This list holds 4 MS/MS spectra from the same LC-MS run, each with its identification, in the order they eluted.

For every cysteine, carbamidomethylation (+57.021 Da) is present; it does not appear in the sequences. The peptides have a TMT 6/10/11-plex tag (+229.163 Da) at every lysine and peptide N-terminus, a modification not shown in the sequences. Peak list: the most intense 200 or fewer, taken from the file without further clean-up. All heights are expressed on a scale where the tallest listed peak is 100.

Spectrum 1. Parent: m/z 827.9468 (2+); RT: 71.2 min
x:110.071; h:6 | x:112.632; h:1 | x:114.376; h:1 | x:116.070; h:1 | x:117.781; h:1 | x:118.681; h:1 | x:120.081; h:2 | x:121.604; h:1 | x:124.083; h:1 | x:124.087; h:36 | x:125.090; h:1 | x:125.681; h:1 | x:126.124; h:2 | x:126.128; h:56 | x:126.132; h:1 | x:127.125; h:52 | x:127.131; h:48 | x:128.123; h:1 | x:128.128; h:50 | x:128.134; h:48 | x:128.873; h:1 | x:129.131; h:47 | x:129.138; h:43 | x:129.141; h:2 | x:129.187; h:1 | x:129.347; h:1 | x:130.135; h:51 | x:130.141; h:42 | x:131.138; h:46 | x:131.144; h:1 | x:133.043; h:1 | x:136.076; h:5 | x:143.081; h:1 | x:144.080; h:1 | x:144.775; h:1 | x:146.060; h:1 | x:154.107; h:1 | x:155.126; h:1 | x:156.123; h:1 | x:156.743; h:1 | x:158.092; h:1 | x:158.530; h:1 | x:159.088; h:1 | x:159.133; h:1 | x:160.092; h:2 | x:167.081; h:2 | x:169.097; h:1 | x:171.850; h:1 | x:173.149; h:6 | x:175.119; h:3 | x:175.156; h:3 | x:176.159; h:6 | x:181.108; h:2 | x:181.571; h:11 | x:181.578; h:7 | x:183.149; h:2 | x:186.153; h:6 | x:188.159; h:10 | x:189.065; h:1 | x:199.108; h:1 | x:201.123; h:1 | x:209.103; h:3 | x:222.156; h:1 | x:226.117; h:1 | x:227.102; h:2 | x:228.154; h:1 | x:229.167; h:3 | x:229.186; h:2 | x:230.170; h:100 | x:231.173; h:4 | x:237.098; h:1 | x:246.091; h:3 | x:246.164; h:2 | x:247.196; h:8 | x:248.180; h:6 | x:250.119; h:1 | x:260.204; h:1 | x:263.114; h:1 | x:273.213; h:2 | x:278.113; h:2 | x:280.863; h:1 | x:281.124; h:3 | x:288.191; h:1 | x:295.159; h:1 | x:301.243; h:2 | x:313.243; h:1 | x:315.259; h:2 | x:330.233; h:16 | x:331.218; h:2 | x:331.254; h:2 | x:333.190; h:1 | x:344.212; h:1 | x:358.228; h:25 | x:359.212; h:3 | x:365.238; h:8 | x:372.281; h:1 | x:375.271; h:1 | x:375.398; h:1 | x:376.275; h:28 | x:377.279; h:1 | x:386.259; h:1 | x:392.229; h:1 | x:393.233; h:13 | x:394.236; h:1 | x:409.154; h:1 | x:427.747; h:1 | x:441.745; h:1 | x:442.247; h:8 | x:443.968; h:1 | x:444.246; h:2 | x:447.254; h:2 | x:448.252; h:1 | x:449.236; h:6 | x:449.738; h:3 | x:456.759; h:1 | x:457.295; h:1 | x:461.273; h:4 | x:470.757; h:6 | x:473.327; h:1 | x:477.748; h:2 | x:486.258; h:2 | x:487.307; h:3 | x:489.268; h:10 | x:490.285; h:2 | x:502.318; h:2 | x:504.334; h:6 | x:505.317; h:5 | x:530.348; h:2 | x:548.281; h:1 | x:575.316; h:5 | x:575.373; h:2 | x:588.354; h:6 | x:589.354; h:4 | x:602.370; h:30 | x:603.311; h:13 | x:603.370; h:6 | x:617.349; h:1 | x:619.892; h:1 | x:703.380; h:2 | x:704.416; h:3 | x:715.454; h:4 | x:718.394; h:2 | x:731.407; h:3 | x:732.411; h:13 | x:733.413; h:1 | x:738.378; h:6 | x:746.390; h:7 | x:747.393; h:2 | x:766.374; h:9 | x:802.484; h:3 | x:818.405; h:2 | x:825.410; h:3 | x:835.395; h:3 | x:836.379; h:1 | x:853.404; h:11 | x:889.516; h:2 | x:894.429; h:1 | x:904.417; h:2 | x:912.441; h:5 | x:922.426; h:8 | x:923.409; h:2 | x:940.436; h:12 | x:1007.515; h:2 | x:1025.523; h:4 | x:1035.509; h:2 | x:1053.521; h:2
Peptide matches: {"QMNYSSLPEK": "99%"}
Calculated monoisotopic mass: 1653.8802 Da; Bonds covered: 9 of 9
Peak assignments: tag reporter = 126.124, tag reporter = 126.128, tag reporter = 126.132, tag reporter = 127.125, tag reporter = 127.131, tag reporter = 128.123, tag reporter = 128.128, tag reporter = 128.134, tag reporter = 129.131, tag reporter = 129.138, tag reporter = 129.141, tag reporter = 130.135, tag reporter = 130.141, tag reporter = 131.138, tag reporter = 131.144, imm. Y = 136.076, tag ion = 230.170, tag ion M+1 = 231.173, a1 = 330.233, b1 = 358.228, y1 = 376.275, y1 M+1 = 377.279, y5-NH3++ = 393.233, internal MNY = 409.154, a2 = 461.273, y2-H2O = 487.307, b2 = 489.268, y2 = 505.317, a3 = 575.316, y3 = 602.370, b3 = 603.311, y3 M+1 = 603.370, y4 = 715.454, a4 = 738.378, b4 = 766.374, y5 = 802.484, a5 = 825.410, b5-H2O = 835.395, b5-NH3 = 836.379, b5 = 853.404, y6 = 889.516, a6 = 912.441, b6-H2O = 922.426, b6-NH3 = 923.409, b6 = 940.436, a7 = 1025.523, b7-H2O = 1035.509, b7 = 1053.521

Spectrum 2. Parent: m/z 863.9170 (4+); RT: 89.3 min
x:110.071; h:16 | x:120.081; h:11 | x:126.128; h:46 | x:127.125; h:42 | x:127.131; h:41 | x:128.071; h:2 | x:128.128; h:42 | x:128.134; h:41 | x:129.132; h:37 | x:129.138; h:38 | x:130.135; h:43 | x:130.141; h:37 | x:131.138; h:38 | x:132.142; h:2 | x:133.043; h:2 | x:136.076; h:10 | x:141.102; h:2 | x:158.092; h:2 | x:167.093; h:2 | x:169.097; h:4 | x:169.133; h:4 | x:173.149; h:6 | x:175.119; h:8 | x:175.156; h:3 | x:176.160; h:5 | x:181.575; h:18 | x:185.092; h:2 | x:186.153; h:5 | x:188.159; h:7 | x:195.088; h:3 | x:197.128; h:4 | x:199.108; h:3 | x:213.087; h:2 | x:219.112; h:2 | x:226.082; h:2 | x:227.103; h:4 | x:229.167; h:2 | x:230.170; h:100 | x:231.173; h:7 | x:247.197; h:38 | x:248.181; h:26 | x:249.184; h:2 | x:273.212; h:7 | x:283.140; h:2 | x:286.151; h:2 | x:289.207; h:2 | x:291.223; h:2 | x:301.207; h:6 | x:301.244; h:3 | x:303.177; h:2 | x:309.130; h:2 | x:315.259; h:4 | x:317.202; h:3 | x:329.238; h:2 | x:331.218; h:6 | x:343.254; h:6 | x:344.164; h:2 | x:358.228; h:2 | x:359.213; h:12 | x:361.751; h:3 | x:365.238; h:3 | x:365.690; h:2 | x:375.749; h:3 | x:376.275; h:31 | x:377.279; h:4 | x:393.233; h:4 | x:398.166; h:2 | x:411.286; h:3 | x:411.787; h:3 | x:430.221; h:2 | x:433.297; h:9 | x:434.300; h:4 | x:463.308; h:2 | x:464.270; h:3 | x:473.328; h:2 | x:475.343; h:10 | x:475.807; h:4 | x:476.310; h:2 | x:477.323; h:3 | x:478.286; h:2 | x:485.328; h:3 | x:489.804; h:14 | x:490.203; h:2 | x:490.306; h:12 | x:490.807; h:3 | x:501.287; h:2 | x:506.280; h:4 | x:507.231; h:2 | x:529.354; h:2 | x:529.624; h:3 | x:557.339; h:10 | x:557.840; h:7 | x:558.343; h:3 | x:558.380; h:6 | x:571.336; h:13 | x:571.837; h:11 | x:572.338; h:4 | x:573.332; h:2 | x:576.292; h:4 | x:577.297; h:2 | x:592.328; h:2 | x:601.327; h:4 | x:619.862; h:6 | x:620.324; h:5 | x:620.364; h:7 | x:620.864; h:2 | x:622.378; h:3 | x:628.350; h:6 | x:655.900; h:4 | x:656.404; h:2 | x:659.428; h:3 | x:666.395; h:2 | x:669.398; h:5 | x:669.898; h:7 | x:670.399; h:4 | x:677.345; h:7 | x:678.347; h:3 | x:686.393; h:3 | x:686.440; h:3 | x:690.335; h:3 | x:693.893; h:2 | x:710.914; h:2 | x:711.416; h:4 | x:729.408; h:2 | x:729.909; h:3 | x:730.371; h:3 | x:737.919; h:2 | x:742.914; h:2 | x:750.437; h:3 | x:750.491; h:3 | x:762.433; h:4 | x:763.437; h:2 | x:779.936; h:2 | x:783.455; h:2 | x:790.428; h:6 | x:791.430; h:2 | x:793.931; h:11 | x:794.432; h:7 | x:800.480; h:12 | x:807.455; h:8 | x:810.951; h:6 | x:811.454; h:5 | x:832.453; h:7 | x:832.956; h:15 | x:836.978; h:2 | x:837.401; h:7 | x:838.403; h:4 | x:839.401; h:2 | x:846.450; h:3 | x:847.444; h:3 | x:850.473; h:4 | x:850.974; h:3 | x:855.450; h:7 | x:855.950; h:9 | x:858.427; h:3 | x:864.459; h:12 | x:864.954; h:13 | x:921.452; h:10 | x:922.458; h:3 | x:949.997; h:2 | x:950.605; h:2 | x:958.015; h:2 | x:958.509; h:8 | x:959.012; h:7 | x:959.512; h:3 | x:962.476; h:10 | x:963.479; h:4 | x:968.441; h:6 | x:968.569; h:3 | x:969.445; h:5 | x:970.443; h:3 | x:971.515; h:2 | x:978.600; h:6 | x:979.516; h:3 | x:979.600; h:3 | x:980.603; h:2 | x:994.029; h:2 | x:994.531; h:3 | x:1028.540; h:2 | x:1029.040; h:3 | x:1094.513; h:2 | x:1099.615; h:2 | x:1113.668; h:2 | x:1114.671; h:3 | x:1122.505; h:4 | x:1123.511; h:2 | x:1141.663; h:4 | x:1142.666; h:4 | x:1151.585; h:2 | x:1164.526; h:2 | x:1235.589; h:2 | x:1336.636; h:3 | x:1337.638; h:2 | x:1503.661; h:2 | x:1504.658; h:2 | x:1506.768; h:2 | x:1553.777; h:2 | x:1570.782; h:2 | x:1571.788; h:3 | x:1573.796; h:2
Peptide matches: {"YKVEYPVM(ox)YSTDPENGHMFNCIQR": "85%", "YKVEYPVMYSTDPENGHM(ox)FNCIQR": "5%"}
Calculated monoisotopic mass: 3451.6405 Da; Bonds covered: 13 of 23
Peak assignments, taking the likeliest candidate: imm. H = 110.071, imm. F = 120.081, tag reporter = 126.128, tag reporter = 127.125, tag reporter = 127.131, tag reporter = 128.128, tag reporter = 128.134, tag reporter = 129.132, tag reporter = 129.138, tag reporter = 130.135, tag reporter = 130.141, tag reporter = 131.138, tag reporter M+1 = 132.142, imm. C(cam) = 133.043, imm. Y = 136.076, y1-NH3 = 158.092, y1 = 175.119, tag ion = 230.170, tag ion M+1 = 231.173, y2-NH3 = 286.151, y2 = 303.177, a1 = 365.238, b2++ = 375.749, b1 = 393.233, b4++ = 489.804, b4++ M+1 = 490.306, b4++ M+2 = 490.807, b5++ = 571.336, b5++ M+1 = 571.837, b5++ M+2 = 572.338, y4 = 576.292, y4 M+1 = 577.297, b6++ = 619.862, b6++ M+1 = 620.364, b6++ M+2 = 620.864, b7++ = 669.398, b7++ M+1 = 669.898, b7++ M+2 = 670.399, y5 = 690.335, b8++ = 742.914, b2 = 750.491, y6 = 837.401, y6 M+1 = 838.403, y6 M+2 = 839.401, a4 = 950.605, y7 = 968.441, y7 M+1 = 969.445, y7 M+2 = 970.443, b4 = 978.600, b4 M+1 = 979.600, b4 M+2 = 980.603, a5 = 1113.668, a5 M+1 = 1114.671, b5 = 1141.663, b5 M+1 = 1142.666

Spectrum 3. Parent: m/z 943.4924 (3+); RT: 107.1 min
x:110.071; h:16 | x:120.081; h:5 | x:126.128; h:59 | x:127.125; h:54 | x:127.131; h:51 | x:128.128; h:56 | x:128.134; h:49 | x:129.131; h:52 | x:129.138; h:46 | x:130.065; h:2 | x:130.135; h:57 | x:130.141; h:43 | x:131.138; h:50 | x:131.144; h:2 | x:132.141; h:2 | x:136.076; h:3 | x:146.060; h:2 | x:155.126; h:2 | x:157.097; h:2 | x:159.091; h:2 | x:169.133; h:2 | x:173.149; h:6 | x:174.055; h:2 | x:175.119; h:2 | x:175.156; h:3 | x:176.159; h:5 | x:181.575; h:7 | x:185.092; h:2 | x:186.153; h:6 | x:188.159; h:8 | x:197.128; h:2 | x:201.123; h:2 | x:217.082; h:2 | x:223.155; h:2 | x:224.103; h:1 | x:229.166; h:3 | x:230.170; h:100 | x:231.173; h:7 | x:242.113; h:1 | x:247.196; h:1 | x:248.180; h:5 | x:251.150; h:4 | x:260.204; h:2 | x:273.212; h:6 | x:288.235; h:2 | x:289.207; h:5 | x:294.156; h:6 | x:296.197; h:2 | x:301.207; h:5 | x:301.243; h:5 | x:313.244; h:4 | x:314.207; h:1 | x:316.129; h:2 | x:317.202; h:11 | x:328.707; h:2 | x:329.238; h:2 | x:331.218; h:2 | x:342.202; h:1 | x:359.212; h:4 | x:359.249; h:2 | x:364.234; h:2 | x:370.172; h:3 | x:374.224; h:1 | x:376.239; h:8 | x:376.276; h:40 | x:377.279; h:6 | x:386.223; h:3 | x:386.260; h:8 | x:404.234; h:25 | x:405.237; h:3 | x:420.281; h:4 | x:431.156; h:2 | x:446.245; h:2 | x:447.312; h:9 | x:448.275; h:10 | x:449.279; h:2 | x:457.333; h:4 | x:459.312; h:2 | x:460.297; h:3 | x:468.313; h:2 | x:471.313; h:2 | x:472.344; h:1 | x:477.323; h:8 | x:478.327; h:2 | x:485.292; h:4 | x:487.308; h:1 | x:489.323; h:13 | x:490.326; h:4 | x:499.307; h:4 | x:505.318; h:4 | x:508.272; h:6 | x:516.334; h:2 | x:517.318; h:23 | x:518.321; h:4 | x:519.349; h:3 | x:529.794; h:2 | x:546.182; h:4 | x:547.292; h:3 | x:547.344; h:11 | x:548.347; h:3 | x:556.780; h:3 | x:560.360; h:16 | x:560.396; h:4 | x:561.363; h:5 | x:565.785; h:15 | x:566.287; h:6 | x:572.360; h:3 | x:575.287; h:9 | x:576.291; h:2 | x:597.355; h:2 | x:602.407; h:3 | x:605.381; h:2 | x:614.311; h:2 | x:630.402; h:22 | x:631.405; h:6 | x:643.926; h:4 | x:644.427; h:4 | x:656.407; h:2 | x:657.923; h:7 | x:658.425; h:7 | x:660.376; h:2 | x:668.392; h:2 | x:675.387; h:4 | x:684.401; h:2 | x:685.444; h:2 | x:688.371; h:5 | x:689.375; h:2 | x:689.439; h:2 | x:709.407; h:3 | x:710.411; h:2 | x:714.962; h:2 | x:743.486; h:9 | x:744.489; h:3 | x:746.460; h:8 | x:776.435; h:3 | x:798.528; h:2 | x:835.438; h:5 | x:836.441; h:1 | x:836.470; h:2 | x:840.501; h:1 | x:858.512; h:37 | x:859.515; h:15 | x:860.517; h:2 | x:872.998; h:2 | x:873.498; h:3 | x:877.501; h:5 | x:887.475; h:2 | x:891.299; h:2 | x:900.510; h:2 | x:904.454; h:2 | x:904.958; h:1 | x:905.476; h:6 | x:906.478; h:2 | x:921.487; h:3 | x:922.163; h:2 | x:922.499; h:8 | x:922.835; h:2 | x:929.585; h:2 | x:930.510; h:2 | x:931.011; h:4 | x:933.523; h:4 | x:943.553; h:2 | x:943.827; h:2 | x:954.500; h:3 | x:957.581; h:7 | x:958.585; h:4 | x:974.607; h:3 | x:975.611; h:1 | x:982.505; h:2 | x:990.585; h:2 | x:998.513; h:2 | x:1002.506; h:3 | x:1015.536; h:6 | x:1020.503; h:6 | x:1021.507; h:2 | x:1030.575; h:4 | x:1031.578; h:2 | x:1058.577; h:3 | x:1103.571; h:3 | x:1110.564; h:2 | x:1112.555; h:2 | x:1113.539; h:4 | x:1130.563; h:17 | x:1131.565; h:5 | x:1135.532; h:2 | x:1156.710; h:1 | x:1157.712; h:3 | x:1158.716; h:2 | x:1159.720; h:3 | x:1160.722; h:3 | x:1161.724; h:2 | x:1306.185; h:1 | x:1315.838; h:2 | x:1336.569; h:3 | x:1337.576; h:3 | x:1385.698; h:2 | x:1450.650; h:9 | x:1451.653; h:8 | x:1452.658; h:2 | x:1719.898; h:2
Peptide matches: {"ESEIFFQPSQGYRPPPFSEK": "90%"}
Calculated monoisotopic mass: 2827.4587 Da; Bonds covered: 12 of 19
Peak assignments: imm. F = 120.081, tag reporter = 126.128, tag reporter = 127.125, tag reporter = 127.131, tag reporter = 128.128, tag reporter = 128.134, tag reporter = 129.131, tag reporter = 129.138, tag reporter = 130.135, tag reporter = 130.141, tag reporter = 131.138, tag reporter = 131.144, tag reporter M+1 = 132.141, imm. Y = 136.076, tag ion = 230.170, tag ion M+1 = 231.173, a1 = 331.218, b1 = 359.212, y1-NH3 = 359.249, y1 = 376.276, y1 M+1 = 377.279, b2 = 446.245, y2-H2O = 487.308, y2 = 505.318, a3 = 547.292, b3 = 575.287, b3 M+1 = 576.291, a4 = 660.376, b4 = 688.371, b4 M+1 = 689.375, b5 = 835.438, b5 M+1 = 836.441, y5 = 836.470, y6 = 933.523, b6 = 982.505, y7 = 1030.575, y7 M+1 = 1031.578, b7 = 1110.564

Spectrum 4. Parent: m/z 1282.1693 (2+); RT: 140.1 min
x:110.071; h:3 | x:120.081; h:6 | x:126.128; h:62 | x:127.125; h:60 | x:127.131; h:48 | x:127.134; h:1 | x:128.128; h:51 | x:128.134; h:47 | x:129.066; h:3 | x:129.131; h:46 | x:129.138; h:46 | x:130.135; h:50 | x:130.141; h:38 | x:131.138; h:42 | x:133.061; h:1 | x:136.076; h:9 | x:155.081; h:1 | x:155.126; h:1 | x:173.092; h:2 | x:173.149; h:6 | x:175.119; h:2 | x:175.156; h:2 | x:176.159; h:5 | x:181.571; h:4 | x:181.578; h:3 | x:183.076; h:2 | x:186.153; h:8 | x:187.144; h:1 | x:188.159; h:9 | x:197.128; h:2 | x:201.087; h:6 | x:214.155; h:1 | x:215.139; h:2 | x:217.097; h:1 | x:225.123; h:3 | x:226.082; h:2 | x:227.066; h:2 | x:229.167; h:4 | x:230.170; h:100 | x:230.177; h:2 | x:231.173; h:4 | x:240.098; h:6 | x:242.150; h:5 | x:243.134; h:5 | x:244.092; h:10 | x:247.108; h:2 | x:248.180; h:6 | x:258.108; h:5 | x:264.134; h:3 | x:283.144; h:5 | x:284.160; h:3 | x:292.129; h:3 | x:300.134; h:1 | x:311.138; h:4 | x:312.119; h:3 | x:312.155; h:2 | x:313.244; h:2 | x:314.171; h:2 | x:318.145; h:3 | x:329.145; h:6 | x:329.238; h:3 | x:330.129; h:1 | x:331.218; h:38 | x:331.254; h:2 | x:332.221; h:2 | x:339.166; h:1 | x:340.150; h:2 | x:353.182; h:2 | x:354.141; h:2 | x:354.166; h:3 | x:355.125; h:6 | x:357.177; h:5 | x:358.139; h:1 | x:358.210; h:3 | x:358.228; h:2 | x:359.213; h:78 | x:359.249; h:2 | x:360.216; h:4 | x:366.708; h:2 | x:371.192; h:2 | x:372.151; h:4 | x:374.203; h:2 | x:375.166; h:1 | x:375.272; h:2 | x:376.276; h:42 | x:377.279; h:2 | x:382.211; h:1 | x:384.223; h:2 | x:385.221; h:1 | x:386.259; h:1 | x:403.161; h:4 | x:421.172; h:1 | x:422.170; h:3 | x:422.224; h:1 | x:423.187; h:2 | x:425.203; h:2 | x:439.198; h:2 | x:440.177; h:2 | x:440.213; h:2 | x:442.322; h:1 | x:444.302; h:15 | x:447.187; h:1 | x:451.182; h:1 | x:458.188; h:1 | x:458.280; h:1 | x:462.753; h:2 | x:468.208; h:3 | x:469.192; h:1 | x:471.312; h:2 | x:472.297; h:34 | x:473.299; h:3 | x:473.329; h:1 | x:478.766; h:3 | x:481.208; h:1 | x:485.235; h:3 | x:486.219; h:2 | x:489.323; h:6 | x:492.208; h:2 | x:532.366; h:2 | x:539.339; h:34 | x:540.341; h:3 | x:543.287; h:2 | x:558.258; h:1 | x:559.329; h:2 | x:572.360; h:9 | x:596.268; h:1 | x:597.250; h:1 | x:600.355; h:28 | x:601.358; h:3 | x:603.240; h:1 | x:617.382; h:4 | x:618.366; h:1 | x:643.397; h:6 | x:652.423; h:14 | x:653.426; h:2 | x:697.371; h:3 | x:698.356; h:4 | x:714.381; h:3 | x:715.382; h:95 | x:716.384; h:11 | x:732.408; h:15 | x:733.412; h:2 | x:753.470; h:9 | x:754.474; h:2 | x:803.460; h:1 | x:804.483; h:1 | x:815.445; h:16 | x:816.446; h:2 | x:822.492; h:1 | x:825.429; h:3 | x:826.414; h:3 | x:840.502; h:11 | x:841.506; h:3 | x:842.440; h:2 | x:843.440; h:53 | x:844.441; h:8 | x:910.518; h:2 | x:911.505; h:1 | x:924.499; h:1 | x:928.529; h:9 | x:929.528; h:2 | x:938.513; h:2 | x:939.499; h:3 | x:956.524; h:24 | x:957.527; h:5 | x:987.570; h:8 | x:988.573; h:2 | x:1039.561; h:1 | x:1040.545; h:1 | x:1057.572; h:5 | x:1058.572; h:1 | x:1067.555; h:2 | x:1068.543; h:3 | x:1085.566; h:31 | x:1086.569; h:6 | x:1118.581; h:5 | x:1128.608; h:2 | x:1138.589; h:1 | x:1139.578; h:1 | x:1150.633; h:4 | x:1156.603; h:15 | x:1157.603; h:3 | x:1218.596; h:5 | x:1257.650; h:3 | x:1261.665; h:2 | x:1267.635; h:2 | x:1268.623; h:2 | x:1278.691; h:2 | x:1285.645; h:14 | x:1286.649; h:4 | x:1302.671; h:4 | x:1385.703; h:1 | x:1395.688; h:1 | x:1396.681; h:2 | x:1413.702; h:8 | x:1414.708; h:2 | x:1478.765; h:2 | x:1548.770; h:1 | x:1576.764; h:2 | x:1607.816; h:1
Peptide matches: {"ELQDQLEAEQYFSTLYK": "99%"}
Calculated monoisotopic mass: 2562.3259 Da; Bonds covered: 16 of 16
Peak assignments: imm. F = 120.081, tag reporter = 126.128, tag reporter = 127.125, tag reporter = 127.131, tag reporter = 127.134, tag reporter = 128.128, tag reporter = 128.134, tag reporter = 129.131, tag reporter = 129.138, tag reporter = 130.135, tag reporter = 130.141, tag reporter = 131.138, imm. Y = 136.076, internal EA-CO = 173.092, internal EA-H2O = 183.076, internal TL-CO = 187.144, internal TL-H2O = 197.128, internal EA = 201.087, internal LQ-CO = 214.155, internal TL = 215.139, internal LE-H2O = 225.123, tag ion = 230.170, tag ion M+1 = 231.173, internal EQ-H2O = 240.098, internal LQ = 242.150, internal LE = 243.134, internal QD = 244.092, internal EQ = 258.108, internal QY-CO = 264.134, internal YF-CO = 283.144, internal QY = 292.129, internal YF = 311.138, internal EAE-H2O = 312.119, internal LEA = 314.171, internal AEQ = 329.145, internal EAE = 330.129, a1 = 331.218, a1 M+1 = 332.221, internal QLE-H2O = 353.182, internal LQD = 357.177, b1 = 359.213, y1-NH3 = 359.249, b1 M+1 = 360.216, internal QLE = 371.192, internal QDQ = 372.151, y1 = 376.276, y1 M+1 = 377.279, internal EQY-H2O = 403.161, internal EQY = 421.172, internal QYF = 439.198, a2 = 444.302, internal EAEQ = 458.188, b2 = 472.297, b2 M+1 = 473.299, internal LQDQ = 485.235, internal DQLE = 486.219, internal AEQY = 492.208, y2 = 539.339, y2 M+1 = 540.341, a3 = 572.360, b3 = 600.355, b3 M+1 = 601.358, y3 = 652.423, y3 M+1 = 653.426, b4-H2O = 697.371, b4-NH3 = 698.356, b4 = 715.382, b4 M+1 = 716.384, y4 = 753.470, y4 M+1 = 754.474, a5 = 815.445, a5 M+1 = 816.446, y5-H2O = 822.492, b5-H2O = 825.429, b5-NH3 = 826.414, y5 = 840.502, y5 M+1 = 841.506, b5 = 843.440, b5 M+1 = 844.441, a6 = 928.529, a6 M+1 = 929.528, b6-H2O = 938.513, b6-NH3 = 939.499, b6 = 956.524, b6 M+1 = 957.527, y6 = 987.570, y6 M+1 = 988.573, a7 = 1057.572, a7 M+1 = 1058.572, b7-H2O = 1067.555, b7-NH3 = 1068.543, b7 = 1085.566, b7 M+1 = 1086.569, a8 = 1128.608, b8-H2O = 1138.589, b8-NH3 = 1139.578, y7 = 1150.633, b8 = 1156.603, b8 M+1 = 1157.603, a9 = 1257.650, y8-NH3 = 1261.665, b9-H2O = 1267.635, b9-NH3 = 1268.623, y8 = 1278.691, b9 = 1285.645, b9 M+1 = 1286.649, a10 = 1385.703, b10-H2O = 1395.688, b10-NH3 = 1396.681, b10 = 1413.702, b10 M+1 = 1414.708, y10 = 1478.765, a11 = 1548.770, b11 = 1576.764, y11 = 1607.816

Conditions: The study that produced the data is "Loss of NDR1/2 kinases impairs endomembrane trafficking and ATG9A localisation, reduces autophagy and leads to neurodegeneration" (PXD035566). The sample analysed here came from Mus musculus. Recorded for this sample: strain: C57BL/6J background; material: hippocampus; time: postnatal day 20; extract: total proteome (phospho-enrichment flow-through), high-pH reversed-phase fraction; tmt mix: 5 control and 5 Ndr1/2 double knockout hippocampi; fraction: high-pH fraction 4. The digestion used trypsin. Instrument: Orbitrap Eclipse (fragmentation by HCD).